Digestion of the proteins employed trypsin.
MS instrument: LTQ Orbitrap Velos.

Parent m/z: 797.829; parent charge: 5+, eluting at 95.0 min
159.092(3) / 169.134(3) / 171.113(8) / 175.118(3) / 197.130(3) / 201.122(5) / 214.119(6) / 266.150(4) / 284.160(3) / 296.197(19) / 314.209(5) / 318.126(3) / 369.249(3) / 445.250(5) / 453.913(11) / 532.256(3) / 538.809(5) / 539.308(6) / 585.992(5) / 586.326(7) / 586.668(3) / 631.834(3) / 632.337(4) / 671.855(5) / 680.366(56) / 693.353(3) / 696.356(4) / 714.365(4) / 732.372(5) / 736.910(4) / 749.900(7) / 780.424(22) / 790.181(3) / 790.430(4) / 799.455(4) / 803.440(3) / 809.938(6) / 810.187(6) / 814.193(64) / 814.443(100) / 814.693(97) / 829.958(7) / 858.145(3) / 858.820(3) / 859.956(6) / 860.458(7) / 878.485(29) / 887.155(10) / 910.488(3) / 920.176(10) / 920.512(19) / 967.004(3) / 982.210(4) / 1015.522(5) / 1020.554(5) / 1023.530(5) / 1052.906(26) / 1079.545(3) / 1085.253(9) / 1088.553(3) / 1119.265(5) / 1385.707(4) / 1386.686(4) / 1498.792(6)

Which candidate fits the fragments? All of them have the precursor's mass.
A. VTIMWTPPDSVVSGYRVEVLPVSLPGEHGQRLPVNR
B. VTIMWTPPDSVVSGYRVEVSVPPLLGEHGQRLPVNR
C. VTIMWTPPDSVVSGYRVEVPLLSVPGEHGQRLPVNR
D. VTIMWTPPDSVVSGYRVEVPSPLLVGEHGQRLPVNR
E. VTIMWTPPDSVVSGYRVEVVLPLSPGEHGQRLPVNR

Final answer: A, VTIMWTPPDSVVSGYRVEVLPVSLPGEHGQRLPVNR. Looking at matched b and y ions, we get 21 for A, 14 for B, 17 for C, 14 for D and 17 for E.

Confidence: 99%
Interpreted peaks: 159.092 [imm. W], 175.118 [y1], 201.122 [b2], 266.150 [internal PVS-H2O], 284.160 [internal PVS], 296.197 [b3-H2O], 314.209 [b3], 445.250 [b4], 453.913 [y12^3+], 532.256 [internal TIMW], 538.809 [y9^2+], 585.992 [y16^3+], 586.326 [y16^3+ isotope], 631.834 [y11^2+], 632.337 [y11^2+ isotope], 671.855 [y12-NH3^2+], 680.366 [y12^2+], 714.365 [b6-H2O], 732.372 [b6], 736.910 [y13^2+], 780.424 [y14^2+], 829.958 [y15^2+], 858.145 [y23^3+], 878.485 [y16^2+], 887.155 [y24^3+], 920.176 [y25^3+], 920.512 [y25^3+ isotope], 982.210 [y27^3+], 1020.554 [y28^3+], 1052.906 [y29^3+], 1085.253 [y30^3+]